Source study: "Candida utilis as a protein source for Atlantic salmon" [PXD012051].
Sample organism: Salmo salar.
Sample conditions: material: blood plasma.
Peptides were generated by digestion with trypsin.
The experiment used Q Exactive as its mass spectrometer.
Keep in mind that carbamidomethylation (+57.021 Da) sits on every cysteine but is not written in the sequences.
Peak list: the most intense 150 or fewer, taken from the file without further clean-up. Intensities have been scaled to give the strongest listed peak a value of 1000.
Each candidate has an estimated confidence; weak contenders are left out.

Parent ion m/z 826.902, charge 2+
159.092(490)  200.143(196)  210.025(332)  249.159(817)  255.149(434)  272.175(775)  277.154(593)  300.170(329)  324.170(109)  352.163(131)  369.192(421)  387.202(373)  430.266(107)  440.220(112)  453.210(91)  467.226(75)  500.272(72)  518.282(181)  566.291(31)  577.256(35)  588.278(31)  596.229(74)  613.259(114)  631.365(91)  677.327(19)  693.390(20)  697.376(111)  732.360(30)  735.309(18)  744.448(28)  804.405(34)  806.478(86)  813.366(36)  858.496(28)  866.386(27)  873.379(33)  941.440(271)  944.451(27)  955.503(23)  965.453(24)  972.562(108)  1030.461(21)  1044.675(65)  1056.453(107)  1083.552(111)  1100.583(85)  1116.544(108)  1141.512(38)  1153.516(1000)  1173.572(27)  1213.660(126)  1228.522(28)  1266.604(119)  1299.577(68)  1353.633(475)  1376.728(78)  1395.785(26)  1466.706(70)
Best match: WLSLPDDERPYVY
Reliability: 99%
Elemental formula: C78H109N17O23 | Share of listed intensity explained: 50% | Bonds covered: 7 of 12 | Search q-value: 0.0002 | Neutral mass: 1651.789 Da | Specificity: one end was not made by the enzyme
What each peak is: 1153.516 y9, 272.175 a2, 159.092 Imm-W, 1353.633 y11, 369.192 b3-H2O, 387.202 b3, 300.170 b2, 941.440 y7, 1266.604 y10, 613.259 PDDER internal, 697.376 y5, 1056.453 y8, 1466.706 y12, 577.256 y9 2+, 677.327 y11 2+